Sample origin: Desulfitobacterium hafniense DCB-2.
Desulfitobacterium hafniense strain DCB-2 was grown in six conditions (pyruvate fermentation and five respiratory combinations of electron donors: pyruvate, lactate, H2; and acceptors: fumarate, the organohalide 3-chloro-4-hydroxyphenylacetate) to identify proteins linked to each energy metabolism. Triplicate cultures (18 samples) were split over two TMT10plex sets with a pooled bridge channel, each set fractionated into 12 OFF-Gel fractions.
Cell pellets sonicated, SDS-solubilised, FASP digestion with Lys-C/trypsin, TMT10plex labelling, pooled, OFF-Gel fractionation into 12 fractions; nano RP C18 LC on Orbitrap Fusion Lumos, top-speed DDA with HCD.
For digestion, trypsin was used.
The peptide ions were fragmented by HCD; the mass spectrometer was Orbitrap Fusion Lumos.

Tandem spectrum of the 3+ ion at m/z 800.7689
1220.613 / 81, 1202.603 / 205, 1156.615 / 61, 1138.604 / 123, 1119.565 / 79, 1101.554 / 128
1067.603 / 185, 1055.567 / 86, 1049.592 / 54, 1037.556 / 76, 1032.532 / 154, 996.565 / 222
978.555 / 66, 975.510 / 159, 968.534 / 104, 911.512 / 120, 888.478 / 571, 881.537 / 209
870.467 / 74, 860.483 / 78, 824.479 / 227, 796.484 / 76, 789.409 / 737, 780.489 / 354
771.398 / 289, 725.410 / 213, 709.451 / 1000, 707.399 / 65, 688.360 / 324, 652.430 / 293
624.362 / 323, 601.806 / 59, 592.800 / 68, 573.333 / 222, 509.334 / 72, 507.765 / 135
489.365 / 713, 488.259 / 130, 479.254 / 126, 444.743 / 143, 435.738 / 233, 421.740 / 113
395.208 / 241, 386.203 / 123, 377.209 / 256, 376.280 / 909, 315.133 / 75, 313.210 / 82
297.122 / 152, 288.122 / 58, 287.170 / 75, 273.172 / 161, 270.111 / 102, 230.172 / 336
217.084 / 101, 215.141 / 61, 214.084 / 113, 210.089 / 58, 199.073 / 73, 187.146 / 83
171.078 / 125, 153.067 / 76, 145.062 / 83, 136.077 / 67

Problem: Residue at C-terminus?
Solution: Lysine [K].

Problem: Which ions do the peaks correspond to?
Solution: 376.280 is y1 +K(tmt), 489.365 is y2 +I, 652.430 is y3 +Y, 709.451 is y4 +G, 780.489 is y5 +A, 881.537 is y6 +T, 996.565 is y7 +D, 1067.603 is y8 +A, 377.209 is b1 +(tmt)-M(ox), 573.333 is b3 +PV, 688.360 is b4 +D, 789.409 is b5 +T, 888.478 is b6 +V, 975.510 is b7 +S, 1032.532 is b8 +G, 1119.565 is b9 +S, 1220.613 is b10 +T, 978.555 is y7-18, 1049.592 is y8-18, 509.334 is b3-64, 624.362 is b4-64, 725.410 is b5-64, 771.398 is b5-18, 824.479 is b6-64, 870.467 is b6-18, 911.512 is b7-64, 968.534 is b8-64, 1055.567 is b9-64, 1101.554 is b9-18, 1156.615 is b10-64, 1202.603 is b10-18, 860.483 is a6, 145.062 is int. SG, 187.146 is int. TL-28, 199.073 is int. DT-18, 215.141 is int. TL, 217.084 is int. DT, 270.111 is int. ADT-18, 288.122 is int. ADT, 136.077 is Y immonium, 230.172 is cleaved tag

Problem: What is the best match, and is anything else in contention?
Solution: (tmt)-M(ox)PVDTVSGSTLADTAGYIK(tmt) (0.99)